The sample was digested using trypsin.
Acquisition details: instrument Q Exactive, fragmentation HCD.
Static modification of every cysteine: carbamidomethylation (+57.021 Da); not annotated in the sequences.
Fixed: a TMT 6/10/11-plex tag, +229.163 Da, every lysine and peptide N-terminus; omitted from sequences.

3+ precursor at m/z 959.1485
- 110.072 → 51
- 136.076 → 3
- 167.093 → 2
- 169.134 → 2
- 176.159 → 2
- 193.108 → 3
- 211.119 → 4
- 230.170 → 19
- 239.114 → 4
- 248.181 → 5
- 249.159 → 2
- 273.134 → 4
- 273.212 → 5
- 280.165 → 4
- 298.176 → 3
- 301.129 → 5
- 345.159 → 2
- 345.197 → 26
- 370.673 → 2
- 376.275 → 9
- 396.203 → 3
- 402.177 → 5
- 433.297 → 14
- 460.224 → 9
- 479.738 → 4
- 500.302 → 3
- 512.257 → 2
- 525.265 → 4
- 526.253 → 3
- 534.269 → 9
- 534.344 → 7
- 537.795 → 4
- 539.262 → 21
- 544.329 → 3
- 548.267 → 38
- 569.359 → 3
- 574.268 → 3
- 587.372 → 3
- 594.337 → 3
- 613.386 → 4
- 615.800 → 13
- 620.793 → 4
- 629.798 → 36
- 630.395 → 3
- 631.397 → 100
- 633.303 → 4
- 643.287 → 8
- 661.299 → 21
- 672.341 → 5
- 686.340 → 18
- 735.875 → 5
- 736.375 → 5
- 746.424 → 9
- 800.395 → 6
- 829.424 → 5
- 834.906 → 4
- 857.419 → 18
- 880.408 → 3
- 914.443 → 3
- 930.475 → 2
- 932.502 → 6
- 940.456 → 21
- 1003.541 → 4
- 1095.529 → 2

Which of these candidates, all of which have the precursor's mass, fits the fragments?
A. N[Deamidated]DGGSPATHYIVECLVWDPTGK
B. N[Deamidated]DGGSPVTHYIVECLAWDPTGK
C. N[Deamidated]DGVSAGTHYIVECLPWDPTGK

The answer is B. Totals of matched b and y ions: 10 for A, 19 for B and 8 for C.

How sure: firm, 99%
Ions assigned: 110.07 -> imm(H), 136.08 -> imm(Y), 211.12 -> internal TH-CO, 230.17 -> cleaved tag, 239.11 -> internal TH, 273.13 -> internal HY-CO, 280.17 -> internal PVT-H2O, 298.18 -> internal PVT, 301.13 -> internal HY, 345.16 -> internal CLA, 345.20 -> b1, 376.28 -> y1, 402.18 -> internal THY, 433.30 -> y2, 460.22 -> b2, 534.34 -> y3, 539.26 -> b9-H2O²⁺, 548.27 -> b9²⁺, 574.27 -> b4, 613.39 -> y4-H2O, 620.79 -> b10-H2O²⁺, 629.80 -> b10²⁺, 631.40 -> y4, 633.30 -> a5, 643.29 -> b5-H2O, 661.30 -> b5, 686.34 -> b11²⁺, 735.88 -> b12²⁺, 736.38 -> b12²⁺ isotope, 746.42 -> y5, 800.40 -> b13²⁺, 829.42 -> a7, 857.42 -> b7, 880.41 -> b14²⁺, 932.50 -> y6, 940.46 -> b8-H2O, 1003.54 -> y7, 1095.53 -> b9